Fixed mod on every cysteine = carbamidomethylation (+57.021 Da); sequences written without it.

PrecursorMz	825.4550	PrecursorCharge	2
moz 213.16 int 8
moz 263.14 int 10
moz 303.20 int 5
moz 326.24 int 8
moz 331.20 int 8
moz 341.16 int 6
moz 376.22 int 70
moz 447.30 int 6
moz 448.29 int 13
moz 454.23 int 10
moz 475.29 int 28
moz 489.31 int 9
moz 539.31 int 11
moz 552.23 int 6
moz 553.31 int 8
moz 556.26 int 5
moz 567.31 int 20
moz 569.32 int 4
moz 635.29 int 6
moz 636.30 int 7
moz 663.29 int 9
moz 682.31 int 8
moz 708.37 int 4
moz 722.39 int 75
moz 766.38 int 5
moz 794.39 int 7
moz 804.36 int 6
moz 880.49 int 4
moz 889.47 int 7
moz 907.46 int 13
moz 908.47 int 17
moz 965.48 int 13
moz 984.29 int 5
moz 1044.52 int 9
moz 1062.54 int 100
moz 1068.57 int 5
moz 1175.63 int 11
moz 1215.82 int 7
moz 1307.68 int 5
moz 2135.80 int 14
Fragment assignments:
  722.39 y6
  908.47 y7 +W
  965.48 y8 +G
  1062.54 y9 +P
  1175.63 y10 +L
  213.16 b2 +LV
  376.22 b3 +Y
  475.29 b4 +V
  1044.52 y9-H2O
  447.30 a4
  454.23 internal-PQDL
Top hit: LVYVLPGWPQDLLH (confidence 99%)
Mods: none
Backbone bonds with an ion: 7 of 13
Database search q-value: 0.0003
Source protein: Leucine-rich repeat-containing protein 17 (LRRC17, Q8N6Y2)
Protein positions: 72-85
Protein's organism: Homo sapiens
Observed mass: 1648.895 Da

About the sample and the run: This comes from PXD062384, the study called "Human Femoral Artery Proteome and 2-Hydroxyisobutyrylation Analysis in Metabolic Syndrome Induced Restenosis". Source species: Homo sapiens. Enzyme: trypsin. The instrument was timsTOF Pro. Note that fragments of known charge are reported as if singly charged.